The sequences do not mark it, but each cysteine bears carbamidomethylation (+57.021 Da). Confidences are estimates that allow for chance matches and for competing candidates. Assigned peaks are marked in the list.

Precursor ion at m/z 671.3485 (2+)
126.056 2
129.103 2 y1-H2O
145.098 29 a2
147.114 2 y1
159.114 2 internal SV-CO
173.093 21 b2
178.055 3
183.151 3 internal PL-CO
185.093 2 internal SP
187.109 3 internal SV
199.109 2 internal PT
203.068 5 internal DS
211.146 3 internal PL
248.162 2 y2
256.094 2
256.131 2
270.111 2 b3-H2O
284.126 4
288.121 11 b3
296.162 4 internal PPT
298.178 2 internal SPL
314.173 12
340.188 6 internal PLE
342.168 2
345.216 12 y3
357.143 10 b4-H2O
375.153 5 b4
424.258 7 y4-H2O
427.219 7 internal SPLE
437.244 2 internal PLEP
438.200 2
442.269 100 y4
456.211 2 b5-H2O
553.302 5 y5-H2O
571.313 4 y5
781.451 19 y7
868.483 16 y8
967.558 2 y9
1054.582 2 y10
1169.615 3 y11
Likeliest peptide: TADSVSPLEPPTK, 99%
Modifications: none; Monoisotopic mass: 1340.6824 Da; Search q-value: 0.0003; From protein: Synergin gamma (SYNRG, Q9UMZ2); Residues: 575-587; Protein's organism: Homo sapiens

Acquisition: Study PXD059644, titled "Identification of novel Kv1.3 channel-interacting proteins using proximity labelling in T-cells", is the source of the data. The sample originates from Homo sapiens. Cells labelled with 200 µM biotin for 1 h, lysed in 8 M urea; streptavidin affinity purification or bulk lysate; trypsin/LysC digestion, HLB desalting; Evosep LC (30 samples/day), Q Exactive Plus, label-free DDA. The sample: strain: Jurkat clone E6-1; material: cells; medium: RPMI-1640 with 10% FBS. The digesting enzyme was trypsin. Where isotope peaks gave a fragment's charge, it was converted to its singly charged m/z.